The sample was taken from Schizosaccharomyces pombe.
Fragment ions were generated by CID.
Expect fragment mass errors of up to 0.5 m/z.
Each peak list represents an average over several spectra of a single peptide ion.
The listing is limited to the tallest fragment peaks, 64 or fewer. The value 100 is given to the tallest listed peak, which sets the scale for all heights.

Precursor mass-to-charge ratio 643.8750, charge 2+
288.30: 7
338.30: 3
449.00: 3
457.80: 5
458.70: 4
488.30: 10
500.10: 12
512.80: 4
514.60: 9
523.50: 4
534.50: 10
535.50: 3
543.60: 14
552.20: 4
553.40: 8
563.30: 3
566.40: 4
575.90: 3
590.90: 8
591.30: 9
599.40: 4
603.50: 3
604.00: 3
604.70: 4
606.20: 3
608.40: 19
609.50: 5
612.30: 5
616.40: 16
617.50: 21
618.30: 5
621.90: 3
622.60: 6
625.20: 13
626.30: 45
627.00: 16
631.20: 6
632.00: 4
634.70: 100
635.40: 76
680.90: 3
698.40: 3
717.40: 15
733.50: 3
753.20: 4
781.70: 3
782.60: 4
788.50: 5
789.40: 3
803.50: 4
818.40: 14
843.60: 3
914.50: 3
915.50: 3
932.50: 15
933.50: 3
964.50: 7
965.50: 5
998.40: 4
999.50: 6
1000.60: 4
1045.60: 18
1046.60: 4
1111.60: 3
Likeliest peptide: QILNTTQTVLR (99%)
Calculated mass: 1285.7354 Da
Share of listed intensity explained: 37%
From protein: Mitochondrial escape protein 2 (yme2, O94689)
Location: 429-439
Ions assigned:
ion	m/z
y2	288.30
b3-NH3	338.30
y4	488.30
b5-H2O	552.20
y5-NH3	599.40
y5	616.40
parent-H2O++	634.70
y6	717.40
y7	818.40
y8-H2O	914.50
y8-NH3	915.50
y8	932.50
y8 iso1	933.50
b9	999.50
b9 iso1	1000.60
y9	1045.60
y9 iso1	1046.60